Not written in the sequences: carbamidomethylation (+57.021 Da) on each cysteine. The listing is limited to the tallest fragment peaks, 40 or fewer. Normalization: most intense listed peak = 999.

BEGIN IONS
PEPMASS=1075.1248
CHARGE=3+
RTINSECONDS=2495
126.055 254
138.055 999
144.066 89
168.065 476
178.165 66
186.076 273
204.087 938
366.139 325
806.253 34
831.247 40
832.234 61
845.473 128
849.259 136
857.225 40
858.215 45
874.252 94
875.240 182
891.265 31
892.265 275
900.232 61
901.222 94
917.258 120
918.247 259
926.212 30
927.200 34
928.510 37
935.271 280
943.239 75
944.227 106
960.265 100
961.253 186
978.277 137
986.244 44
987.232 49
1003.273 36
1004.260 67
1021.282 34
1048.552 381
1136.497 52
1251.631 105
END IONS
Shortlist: none found
Observed mass: 3222.353 Da

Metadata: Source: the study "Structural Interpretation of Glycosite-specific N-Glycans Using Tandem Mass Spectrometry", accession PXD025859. Sample conditions: organism: Mus musculus; material: brain; treatment: untreated; extract: C18 desalting, MAX then HILIC glycopeptide enrichment. The sample was digested using trypsin. Instrument: Orbitrap Fusion Lumos; fragmentation: HCD.